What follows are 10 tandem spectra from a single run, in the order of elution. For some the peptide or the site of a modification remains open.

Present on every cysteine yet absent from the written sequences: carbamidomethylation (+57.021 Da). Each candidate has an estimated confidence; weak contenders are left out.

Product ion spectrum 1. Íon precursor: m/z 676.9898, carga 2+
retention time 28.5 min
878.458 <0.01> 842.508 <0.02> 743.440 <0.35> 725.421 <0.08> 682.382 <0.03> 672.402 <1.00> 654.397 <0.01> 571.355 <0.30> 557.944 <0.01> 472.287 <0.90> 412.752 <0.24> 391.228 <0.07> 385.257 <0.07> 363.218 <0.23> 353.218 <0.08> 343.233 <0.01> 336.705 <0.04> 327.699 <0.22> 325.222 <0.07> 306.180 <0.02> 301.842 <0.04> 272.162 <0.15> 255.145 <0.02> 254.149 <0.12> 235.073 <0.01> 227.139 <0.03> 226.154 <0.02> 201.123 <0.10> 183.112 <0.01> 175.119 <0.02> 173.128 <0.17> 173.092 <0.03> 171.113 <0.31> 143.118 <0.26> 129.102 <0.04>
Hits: no reliable match

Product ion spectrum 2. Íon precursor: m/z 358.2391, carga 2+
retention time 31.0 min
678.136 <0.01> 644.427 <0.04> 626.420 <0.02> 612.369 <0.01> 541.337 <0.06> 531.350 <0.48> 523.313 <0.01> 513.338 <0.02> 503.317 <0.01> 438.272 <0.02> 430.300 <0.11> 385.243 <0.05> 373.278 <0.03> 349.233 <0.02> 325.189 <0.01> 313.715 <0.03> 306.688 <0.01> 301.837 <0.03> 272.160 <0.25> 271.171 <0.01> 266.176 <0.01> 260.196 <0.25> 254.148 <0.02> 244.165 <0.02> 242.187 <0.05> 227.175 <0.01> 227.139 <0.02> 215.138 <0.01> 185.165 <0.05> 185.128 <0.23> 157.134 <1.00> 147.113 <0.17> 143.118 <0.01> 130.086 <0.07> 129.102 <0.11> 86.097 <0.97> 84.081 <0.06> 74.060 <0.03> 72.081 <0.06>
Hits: {"ALTGILK": "highly likely"}
Assigned peaks:
157.134,a2
86.097,L/I immonium
531.350,y5
272.160,int LTG
260.196,y2
185.128,b2
147.113,y1
129.102,y1-H2O
430.300,y4
130.086,y1-NH3
84.081,K-NH3 immonium
242.187,y2-H2O
385.243,int LTGI
644.427,y6
313.715,y6-H2O++
373.278,y3
74.060,T immonium
254.148,int LTG-H2O
626.420,y6-H2O
513.338,y5-H2O
438.272,b5-H2O
349.233,precursor-H2O++
325.189,b4-H2O
227.175,int IL
215.138,int LT
266.176,y5++

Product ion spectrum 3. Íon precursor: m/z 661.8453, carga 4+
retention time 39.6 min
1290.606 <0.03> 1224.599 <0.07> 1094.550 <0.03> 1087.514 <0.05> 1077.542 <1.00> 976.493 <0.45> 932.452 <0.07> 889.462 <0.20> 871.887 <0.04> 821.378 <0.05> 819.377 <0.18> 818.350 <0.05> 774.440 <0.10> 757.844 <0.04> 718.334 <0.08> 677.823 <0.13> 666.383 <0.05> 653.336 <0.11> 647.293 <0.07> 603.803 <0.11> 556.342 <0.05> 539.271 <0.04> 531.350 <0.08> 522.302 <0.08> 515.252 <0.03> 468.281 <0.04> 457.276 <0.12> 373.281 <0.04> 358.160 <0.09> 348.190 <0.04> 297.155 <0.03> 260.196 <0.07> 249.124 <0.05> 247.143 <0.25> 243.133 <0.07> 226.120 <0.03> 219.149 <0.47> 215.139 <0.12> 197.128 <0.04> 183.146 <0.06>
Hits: no confident match
Part of the spectrum fits: VFTSDNESAILK/2 at m/z 662.34, with b2 247.143, y2 260.196, b3 348.190, y3 373.281, y5 531.350, y7 774.440, y8 889.462, y9 976.493, y10 1077.542

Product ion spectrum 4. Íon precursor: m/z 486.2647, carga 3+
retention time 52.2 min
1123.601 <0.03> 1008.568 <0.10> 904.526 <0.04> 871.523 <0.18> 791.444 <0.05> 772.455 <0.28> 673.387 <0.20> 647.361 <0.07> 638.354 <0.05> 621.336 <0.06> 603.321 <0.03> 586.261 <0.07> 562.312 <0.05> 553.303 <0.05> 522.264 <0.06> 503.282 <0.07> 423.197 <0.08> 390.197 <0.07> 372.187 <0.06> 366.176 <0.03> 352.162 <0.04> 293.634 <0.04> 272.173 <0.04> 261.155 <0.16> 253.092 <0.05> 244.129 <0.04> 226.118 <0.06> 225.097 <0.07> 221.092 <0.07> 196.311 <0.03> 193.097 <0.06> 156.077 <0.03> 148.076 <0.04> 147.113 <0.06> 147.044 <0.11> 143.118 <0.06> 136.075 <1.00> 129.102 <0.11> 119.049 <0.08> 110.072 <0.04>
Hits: no reliable match

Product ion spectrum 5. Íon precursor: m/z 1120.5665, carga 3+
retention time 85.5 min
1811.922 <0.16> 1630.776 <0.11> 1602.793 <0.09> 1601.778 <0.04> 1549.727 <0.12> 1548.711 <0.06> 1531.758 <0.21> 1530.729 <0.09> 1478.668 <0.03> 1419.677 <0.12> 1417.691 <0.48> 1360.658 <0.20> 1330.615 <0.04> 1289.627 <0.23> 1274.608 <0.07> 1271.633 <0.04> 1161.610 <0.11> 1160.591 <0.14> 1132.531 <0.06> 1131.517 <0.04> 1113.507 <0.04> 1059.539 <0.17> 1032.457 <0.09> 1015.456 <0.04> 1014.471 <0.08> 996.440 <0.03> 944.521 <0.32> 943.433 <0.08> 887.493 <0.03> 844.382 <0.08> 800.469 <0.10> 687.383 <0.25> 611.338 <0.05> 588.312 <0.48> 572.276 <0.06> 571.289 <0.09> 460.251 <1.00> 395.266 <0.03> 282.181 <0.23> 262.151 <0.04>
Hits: none found

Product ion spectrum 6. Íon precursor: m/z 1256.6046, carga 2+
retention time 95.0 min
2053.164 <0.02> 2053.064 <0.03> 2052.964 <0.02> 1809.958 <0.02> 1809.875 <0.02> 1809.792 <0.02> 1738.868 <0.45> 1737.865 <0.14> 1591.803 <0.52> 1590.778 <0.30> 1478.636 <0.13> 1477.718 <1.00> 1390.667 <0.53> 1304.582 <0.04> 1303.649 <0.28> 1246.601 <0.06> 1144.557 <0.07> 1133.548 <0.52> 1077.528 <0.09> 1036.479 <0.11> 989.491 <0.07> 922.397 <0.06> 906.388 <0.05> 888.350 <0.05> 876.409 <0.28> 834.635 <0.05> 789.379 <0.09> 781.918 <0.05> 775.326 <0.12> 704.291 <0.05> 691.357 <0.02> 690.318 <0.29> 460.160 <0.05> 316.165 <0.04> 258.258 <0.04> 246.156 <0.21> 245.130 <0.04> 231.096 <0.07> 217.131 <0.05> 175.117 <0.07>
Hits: unassigned

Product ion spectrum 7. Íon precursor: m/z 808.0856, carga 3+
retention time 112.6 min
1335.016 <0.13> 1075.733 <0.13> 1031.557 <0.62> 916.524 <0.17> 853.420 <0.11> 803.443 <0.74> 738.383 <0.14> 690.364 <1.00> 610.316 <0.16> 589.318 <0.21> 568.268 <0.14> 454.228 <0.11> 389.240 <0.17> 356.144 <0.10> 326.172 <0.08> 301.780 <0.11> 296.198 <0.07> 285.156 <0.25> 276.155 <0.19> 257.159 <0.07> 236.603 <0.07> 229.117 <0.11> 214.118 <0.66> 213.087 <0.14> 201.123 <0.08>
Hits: no confident match

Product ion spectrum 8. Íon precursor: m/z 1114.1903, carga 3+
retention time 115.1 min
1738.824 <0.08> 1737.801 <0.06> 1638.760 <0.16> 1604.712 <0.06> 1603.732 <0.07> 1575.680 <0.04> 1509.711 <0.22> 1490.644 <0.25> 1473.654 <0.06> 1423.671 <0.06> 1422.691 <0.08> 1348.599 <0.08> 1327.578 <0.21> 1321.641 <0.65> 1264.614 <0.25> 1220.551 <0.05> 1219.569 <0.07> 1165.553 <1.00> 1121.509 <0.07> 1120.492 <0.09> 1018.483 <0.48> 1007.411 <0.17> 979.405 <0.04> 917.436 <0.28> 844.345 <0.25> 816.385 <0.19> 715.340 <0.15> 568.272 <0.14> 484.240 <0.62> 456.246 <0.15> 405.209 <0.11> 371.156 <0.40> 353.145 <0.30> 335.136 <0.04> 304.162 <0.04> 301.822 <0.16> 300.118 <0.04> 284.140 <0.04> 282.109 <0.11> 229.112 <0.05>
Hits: unknown

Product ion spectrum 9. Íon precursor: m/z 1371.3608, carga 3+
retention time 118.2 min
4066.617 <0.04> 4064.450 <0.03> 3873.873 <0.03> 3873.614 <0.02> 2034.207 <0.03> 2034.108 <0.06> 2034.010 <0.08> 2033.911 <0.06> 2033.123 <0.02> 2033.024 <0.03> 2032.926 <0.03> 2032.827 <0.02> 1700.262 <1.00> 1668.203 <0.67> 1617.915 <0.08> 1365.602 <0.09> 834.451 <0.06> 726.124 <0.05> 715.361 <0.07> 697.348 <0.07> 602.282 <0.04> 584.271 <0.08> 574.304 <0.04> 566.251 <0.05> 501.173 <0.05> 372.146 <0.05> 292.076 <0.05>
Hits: unassigned

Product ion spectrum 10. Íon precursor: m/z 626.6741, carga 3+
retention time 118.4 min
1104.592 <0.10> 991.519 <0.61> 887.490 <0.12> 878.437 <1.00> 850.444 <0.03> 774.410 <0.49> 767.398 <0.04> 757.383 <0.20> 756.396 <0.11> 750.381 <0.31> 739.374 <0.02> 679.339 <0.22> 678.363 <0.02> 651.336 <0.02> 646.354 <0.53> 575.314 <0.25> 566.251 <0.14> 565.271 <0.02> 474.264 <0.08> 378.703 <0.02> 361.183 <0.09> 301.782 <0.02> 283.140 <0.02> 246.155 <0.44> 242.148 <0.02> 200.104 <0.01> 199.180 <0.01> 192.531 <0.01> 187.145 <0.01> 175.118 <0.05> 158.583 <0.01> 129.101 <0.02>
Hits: none found

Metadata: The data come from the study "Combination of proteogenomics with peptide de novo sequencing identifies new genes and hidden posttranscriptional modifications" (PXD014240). The sample was taken from Sordaria macrospora. The sample: strain: R19027 (wild type); genotype: wild type; genome: PRJNA391581; material: mycelium; time: 7 days; medium: BMM liquid medium; method: trypsin digestion, pH 8. The enzyme used for digestion was trypsin.